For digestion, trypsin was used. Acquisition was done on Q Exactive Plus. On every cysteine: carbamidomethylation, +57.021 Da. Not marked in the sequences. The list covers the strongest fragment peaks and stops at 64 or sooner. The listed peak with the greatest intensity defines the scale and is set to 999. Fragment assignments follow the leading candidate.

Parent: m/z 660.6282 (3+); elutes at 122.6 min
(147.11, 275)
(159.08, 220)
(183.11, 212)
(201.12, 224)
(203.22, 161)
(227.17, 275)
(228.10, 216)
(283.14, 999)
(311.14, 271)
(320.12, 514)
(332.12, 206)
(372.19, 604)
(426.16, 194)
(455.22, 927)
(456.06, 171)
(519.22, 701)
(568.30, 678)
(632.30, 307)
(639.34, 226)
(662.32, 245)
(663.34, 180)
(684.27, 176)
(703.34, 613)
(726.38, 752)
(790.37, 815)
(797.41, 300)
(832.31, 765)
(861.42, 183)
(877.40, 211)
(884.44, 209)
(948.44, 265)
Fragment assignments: 147.11 y1, 372.19 y4, 519.22 y5, 632.30 y6, 703.34 y7, 790.37 y8, 861.42 y9, 948.44 y10, 311.14 b2, 426.16 b3, 832.31 b7, 201.12 y2-NH3, 455.22 y5-CH4SO, 568.30 y6-CH4SO, 639.34 y7-CH4SO, 726.38 y8-CH4SO, 797.41 y9-CH4SO, 884.44 y10-CH4SO, 283.14 a2, 159.08 SA internal, 320.12 FGD internal
Peptide call: YFDSFGDLSSASAIM(+15.99)GN(-17.03)AK
Confidence in the match: 0.65
Measured neutral mass: 1978.863 Da